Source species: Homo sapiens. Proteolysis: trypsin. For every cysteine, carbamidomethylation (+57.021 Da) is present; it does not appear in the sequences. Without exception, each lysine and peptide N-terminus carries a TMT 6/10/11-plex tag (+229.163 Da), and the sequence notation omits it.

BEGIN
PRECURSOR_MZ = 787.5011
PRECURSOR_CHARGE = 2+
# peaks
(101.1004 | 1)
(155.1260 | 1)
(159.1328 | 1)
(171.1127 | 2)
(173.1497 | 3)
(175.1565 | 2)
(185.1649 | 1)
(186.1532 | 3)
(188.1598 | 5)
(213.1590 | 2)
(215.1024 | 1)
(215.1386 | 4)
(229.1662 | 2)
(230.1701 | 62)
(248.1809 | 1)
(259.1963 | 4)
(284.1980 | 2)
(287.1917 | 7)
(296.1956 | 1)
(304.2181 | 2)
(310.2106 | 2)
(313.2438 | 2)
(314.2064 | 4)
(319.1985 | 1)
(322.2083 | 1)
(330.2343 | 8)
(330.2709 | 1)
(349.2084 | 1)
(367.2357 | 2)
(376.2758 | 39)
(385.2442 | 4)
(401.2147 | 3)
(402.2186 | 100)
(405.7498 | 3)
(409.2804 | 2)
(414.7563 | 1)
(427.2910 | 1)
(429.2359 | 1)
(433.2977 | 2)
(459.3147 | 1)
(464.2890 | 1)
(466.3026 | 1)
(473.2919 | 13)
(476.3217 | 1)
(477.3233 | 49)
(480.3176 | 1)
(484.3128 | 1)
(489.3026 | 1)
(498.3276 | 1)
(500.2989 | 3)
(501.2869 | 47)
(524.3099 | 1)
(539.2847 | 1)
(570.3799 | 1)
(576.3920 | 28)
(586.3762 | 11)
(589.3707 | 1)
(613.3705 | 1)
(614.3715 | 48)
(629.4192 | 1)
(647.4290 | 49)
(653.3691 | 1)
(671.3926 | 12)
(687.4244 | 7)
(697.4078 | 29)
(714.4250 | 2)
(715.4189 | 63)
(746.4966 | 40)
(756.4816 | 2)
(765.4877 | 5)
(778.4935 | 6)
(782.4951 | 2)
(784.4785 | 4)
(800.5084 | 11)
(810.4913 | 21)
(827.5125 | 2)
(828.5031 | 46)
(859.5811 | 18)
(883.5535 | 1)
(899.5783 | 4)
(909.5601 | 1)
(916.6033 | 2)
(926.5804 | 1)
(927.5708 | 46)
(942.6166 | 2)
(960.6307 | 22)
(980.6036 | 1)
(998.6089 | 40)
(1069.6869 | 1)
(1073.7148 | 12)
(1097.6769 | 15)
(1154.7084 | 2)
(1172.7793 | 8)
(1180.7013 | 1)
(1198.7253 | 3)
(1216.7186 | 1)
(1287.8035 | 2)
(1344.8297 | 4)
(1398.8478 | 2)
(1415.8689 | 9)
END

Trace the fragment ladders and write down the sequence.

The precursor m/z of 787.5011 at charge 2+ translates to a neutral mass of 1572.988 Da.

Reading the y ions from the C-terminus, with water plus a proton (19.018) as the start:
y1 376.2758: +357.2580 = K(+229.16)
y2 477.3233: +101.0475 = T
y3 576.3920: +99.0687 = V
y4 647.4290: +71.0370 = A
y5 746.4966: +99.0676 = V
y6 859.5811: +113.0845 = L/I
y7 960.6307: +101.0496 = T
y8 1073.7148: +113.0841 = L/I
y9 1172.7793: +99.0645 = V
y10 1287.8035: +115.0242 = D
Delta (MH+ - last y): 286.19 = G with the terminal +229.16

b ladder, read from the N-terminal end, beginning with a proton (1.007):
b1 287.1917: +286.1844 = G with the terminal +229.16
b2 402.2186: +115.0269 = D
b3 501.2869: +99.0683 = V
b4 614.3715: +113.0846 = L/I
b5 715.4189: +101.0474 = T
b6 828.5031: +113.0842 = L/I
b7 927.5708: +99.0677 = V
b8 998.6089: +71.0381 = A
b9 1097.6769: +99.0680 = V
b10 1198.7253: +101.0484 = T
How far from the last b ion to MH+ minus water? 357.26 = K(+229.16)

Matched to GDVLTIVAVTK, 1572.986 Da calc. The masses do not tell L from I, so that choice is not read from the ladders.

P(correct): 0.99
Identified fragments: 171.1127 (int(VA)); 185.1649 (int(VL-CO)); 213.1590 (int(VL)); 215.1024 (int(DV)); 215.1386 (int(LT)); 230.1701 (tag ion); 259.1963 (a1); 284.1980 (int(IVA)); 287.1917 (b1); 296.1956 (int(VLT-H2O)); 314.2064 (int(VLT)); 376.2758 (y1); 385.2442 (int(TIVA)); 402.2186 (b2); 427.2910 (int(VLTI)); 429.2359 (int(DVLT)); 459.3147 (y2-H2O); 473.2919 (a3); 477.3233 (y2); 501.2869 (b3); 576.3920 (y3); 586.3762 (a4); 614.3715 (b4); 629.4192 (y4-H2O); 647.4290 (y4); 687.4244 (a5); 697.4078 (b5-H2O); 715.4189 (b5); 746.4966 (y5); 778.4935 (parent-H2O^2); 800.5084 (a6); 810.4913 (b6-H2O); 828.5031 (b6); 859.5811 (y6); 899.5783 (a7); 909.5601 (b7-H2O); 927.5708 (b7); 942.6166 (y7-H2O); 960.6307 (y7); 980.6036 (b8-H2O); 998.6089 (b8); 1069.6869 (a9); 1073.7148 (y8); 1097.6769 (b9); 1172.7793 (y9); 1198.7253 (b10); 1287.8035 (y10)